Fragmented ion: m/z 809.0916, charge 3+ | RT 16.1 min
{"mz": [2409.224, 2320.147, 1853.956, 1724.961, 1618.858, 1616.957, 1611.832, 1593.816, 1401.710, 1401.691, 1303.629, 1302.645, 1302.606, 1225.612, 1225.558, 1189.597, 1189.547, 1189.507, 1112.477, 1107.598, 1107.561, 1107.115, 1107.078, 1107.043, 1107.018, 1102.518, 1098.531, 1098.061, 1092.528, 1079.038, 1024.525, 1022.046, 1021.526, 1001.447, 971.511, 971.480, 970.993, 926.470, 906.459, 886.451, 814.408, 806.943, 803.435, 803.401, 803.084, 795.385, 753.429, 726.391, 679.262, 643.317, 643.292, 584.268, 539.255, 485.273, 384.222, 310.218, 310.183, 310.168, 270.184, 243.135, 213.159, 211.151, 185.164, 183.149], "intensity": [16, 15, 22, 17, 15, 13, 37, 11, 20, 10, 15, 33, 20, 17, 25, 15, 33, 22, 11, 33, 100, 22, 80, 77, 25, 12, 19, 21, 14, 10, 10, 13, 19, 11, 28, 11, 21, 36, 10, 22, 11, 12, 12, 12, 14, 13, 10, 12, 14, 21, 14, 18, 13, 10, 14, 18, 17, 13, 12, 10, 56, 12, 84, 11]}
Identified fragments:
643.317: y5
1001.447: y8 +DKD
1102.518: y9 +T
1189.547: y10 +S
1302.606: y11 +L
1401.691: y12 +V
1611.832: y14 +PI
1853.956: y16 +EL
970.993: y17 2+ +S
1021.526: y18 2+ +T
1107.043: y20 2+ +GN
213.159: b2 +VI
270.184: b3 +G
384.222: b4 +N
485.273: b5 +T
643.292: y11-NH3 2+
1593.816: y14-H2O
1098.061: y20-H2O 2+
1098.531: y20-NH3 2+
185.164: a2
803.084: prec-H2O 3+
803.401: prec-NH3 3+
Top candidate: VIGNTSELPIVLSTDKDFGEYK 0.50; VIGNTSELPIVISTDKDFGEYK 0.50
Measured neutral mass: 2424.253 Da

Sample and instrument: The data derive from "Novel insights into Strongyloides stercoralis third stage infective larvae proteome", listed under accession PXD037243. Taxonomy: Strongyloides stercoralis. Conditions of this sample: material: infective third-stage larvae (iL3); time: 3 days agar plate culture; extract: RapiGest SF in TEAB lysate, tryptic digest. The digesting enzyme was trypsin. Recorded on TripleTOF 5600.